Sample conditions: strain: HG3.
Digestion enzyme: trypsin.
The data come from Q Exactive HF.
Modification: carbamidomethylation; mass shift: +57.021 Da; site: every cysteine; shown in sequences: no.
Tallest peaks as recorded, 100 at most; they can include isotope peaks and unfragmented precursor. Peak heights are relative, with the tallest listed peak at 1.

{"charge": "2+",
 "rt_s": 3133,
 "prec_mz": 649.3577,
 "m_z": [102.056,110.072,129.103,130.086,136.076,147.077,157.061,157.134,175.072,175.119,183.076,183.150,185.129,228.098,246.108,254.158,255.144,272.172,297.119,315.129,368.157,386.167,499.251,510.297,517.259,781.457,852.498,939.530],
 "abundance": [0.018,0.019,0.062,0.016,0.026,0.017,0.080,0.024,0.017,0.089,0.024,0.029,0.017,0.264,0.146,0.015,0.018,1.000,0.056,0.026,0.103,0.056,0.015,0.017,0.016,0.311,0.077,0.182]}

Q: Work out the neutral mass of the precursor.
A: 1296.701 Da, calculated as (m/z − 1.00728) × 2.

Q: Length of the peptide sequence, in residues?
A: Number of residues: 13.

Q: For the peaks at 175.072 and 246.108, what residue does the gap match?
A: The residue matching the gap of 71.036 is alanine (A), residue mass 71.037.

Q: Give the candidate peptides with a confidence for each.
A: SSALSAPIIADPR - 99%

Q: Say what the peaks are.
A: y1 (175.119), y2 (272.172), y7 (781.457), y8 (852.498), y9 (939.530), b2 (175.072), b3 (246.108), b6 (517.259), y2-NH3 (255.144), b2-H2O (157.061), b3-H2O (228.098), b6-H2O (499.251), a2 (147.077), internal AL-CO (157.134), internal AL (185.129), internal PIIAD (510.297)

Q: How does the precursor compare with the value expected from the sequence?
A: The deviation from the calculated m/z of 649.3592 is -2.2 ppm.

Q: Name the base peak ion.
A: m/z 272.172 represents y2, namely the last 2 residues (PR), charge 1+.